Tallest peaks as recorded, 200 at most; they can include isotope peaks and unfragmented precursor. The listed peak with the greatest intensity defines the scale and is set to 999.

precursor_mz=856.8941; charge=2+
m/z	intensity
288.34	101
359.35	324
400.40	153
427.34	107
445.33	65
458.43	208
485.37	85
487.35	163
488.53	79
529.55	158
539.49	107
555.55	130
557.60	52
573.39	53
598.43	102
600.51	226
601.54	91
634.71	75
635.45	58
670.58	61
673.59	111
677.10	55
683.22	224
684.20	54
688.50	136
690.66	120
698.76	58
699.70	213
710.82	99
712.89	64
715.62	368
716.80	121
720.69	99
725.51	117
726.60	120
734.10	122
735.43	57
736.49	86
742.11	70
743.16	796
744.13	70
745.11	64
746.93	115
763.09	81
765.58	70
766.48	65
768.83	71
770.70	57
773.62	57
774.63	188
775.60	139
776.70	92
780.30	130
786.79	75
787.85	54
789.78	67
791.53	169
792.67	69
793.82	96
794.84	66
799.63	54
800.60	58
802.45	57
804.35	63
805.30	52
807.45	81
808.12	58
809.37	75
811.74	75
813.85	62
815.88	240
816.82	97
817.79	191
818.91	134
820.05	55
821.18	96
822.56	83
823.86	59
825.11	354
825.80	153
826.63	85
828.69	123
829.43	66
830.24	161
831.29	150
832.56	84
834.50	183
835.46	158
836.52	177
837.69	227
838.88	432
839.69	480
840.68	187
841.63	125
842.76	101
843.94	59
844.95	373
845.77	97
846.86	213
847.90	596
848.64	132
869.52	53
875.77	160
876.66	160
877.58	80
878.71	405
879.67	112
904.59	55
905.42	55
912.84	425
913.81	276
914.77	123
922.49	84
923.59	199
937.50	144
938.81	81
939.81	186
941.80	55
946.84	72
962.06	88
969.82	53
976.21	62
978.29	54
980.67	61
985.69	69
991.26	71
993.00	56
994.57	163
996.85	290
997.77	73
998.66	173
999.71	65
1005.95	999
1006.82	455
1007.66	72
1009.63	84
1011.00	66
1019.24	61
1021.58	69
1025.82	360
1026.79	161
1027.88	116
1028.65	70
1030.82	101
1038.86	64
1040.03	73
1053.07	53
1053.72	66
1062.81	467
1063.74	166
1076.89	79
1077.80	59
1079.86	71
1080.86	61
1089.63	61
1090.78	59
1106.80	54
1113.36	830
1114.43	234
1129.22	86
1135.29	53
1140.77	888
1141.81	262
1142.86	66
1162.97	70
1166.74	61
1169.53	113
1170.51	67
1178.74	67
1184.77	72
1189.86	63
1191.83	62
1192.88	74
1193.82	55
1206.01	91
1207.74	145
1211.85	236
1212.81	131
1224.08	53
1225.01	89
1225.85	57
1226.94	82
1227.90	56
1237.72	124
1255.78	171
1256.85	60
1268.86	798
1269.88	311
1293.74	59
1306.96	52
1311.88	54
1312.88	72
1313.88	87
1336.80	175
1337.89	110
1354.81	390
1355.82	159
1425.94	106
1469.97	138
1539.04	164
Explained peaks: [(359.35, "y3"), (458.43, "y4"), (529.55, "y5"), (600.51, "y6"), (715.62, "y7"), (878.71, "y8"), (1025.82, "y9"), (1140.77, "y10"), (1211.85, "y11"), (1268.86, "y12"), (699.70, "y13²⁺"), (743.16, "y14²⁺"), (445.33, "b4"), (573.39, "b6"), (688.50, "b7"), (998.66, "b9"), (1184.77, "b11"), (1255.78, "b12"), (1354.81, "b13"), (1425.94, "b14"), (1539.04, "b15"), (427.34, "b4-H2O"), (555.55, "b6-H2O"), (670.58, "b7-H2O"), (980.67, "b9-H2O"), (1166.74, "b11-H2O"), (1237.72, "b12-H2O"), (1336.80, "b13-H2O"), (288.34, "y2 or a3"), (847.90, "prec-H2O²⁺"), (601.54, "y6 isotope"), (716.80, "y7 isotope"), (879.67, "y8 isotope"), (999.71, "b9 isotope"), (1026.79, "y9 isotope"), (1141.81, "y10 isotope"), (1212.81, "y11 isotope"), (1256.85, "b12 isotope"), (1269.88, "y12 isotope"), (1337.89, "b13-H2O isotope"), (1355.82, "b13 isotope")]
First choice: LDSEGADM[+15.9949]YDAAVALR (prob. 0.99)
Molecular formula: C71H113N19O28S
Monoisotopic mass: 1711.7723 Da
Mass error: +0.8 ppm
Cleavages seen: 14 of 15
Measured neutral mass: 1711.774 Da

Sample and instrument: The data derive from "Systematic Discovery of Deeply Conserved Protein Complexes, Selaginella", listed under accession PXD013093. Sample: Selaginella moellendorffii. Proteolysis was carried out with trypsin. MS instrument: Orbitrap Fusion Lumos. Expect fragment mass errors of up to 0.5 m/z.